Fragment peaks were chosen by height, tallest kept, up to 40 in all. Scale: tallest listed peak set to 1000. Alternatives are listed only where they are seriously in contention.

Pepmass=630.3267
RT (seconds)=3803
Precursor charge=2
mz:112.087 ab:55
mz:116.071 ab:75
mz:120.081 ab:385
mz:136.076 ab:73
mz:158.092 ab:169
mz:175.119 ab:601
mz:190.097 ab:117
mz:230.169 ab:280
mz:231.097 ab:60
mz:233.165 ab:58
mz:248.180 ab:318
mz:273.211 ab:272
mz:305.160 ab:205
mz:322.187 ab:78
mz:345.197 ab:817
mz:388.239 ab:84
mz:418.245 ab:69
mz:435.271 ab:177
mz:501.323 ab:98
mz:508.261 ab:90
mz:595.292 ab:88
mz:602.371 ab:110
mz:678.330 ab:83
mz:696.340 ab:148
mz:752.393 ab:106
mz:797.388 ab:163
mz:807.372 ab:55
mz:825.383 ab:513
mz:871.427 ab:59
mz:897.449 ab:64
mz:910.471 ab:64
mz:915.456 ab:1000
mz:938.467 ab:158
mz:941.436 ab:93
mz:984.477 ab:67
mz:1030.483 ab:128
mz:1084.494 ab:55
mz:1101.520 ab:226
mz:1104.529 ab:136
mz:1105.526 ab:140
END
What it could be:
#1 [TMT6plex]-N[Deamidated]YSTELFR (secure, 99%)
PTMs: a TMT 6/10/11-plex tag on the N-terminus and deamidation on N1
Elemental formula: C54[13C]4H87N12[15N]O18
Calculated monoisotopic mass: 1258.6397 Da
Error: -0.6 ppm
Intensity explained: 73%
Bond coverage: 7 of 7
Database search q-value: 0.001
Neutral mass: 1258.639 Da
Residues the ladder does not order: none
Fragment ions: {"175.119": "y1", "322.187": "y2", "435.271": "y3", "752.393": "y6", "915.456": "y7", "345.197": "b1", "508.261": "b2", "595.292": "b3", "696.340": "b4", "825.383": "b5", "938.467": "b6", "158.092": "y1-NH3", "305.160": "y2-NH3", "418.245": "y3-NH3", "897.449": "y7-H2O", "678.330": "b4-H2O", "807.372": "b5-H2O", "797.388": "a5", "910.471": "a6", "231.097": "int. TE", "112.087": "immonium R-NH3", "120.081": "immonium F", "136.076": "immonium Y", "230.169": "whole tag"}

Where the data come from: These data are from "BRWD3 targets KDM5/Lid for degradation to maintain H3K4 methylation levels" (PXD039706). The biological material was derived from Drosophila melanogaster. Sample conditions: material: embryos; time: 18-24 h after egg laying; extract: anti-HA immunoprecipitation; mixed conditions: BRWD3-HA IP and Oregon-R control IP, 3 replicates each. Cleaved with trypsin. The mass spectrometer used was Orbitrap Fusion, with HCD as the fragmentation method.